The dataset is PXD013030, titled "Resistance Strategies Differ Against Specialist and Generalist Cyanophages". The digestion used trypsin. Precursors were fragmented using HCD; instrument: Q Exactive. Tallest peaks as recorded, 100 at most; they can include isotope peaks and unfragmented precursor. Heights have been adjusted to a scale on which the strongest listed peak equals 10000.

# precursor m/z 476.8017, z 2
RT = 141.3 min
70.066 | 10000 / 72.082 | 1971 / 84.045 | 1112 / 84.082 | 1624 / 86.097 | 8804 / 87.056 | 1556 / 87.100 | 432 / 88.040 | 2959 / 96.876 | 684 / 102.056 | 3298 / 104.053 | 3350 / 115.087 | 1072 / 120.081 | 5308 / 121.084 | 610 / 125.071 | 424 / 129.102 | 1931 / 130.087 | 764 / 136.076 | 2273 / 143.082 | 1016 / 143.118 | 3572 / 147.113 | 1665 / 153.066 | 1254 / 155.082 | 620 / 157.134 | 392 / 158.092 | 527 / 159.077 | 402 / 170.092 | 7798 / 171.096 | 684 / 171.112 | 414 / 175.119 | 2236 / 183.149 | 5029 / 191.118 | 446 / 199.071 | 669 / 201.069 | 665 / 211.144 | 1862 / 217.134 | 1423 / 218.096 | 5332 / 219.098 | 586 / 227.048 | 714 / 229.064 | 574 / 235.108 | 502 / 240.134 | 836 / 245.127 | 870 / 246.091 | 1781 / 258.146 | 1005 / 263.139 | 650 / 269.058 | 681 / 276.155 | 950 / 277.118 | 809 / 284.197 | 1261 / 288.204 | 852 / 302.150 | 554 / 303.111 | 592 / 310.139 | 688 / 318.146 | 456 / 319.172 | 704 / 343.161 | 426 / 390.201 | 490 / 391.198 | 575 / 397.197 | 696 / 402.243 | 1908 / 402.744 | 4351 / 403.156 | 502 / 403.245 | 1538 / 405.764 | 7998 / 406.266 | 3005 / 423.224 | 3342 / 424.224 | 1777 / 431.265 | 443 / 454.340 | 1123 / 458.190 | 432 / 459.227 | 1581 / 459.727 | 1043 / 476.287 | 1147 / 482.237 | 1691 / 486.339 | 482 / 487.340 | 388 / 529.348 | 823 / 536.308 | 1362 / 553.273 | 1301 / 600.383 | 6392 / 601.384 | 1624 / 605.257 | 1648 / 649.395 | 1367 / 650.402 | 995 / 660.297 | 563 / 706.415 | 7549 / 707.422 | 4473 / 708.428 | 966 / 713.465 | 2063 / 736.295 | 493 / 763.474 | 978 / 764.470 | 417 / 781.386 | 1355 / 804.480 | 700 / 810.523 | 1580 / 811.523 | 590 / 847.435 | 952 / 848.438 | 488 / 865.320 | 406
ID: AAPIAQLLR
Conf.: 99%
Lower-ranked matches: none
Calculated mass: 951.5866 Da | Backbone bonds with an ion: 6 of 8 | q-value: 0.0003 | Residues the ladder does not order: Q6-L7
Fragment matches: 70.07 is imm. P, 86.10 is imm. L/I, 405.76 is y7²⁺, 600.38 is y5, 406.27 is y7²⁺ 13C, 175.12 is y1, 713.47 is y6, 601.38 is y5 13C, 810.52 is y7, 84.05 is imm. Q-NH3, 115.09 is a2, 143.08 is b2, 288.20 is y2, 240.13 is b3, 529.35 is y4, 811.52 is y7 13C, 158.09 is y1-NH3, 87.10 is imm. L/I 13C, 125.07 is b2-H2O
Another precursor seems to contribute: NMGLIFEK/2 at m/z 476.25, with 147.11 is y1, 246.09 is b2, 276.16 is y2, 303.11 is b3, 423.22 is y3, 536.31 is y4, 649.40 is y5, 706.42 is y6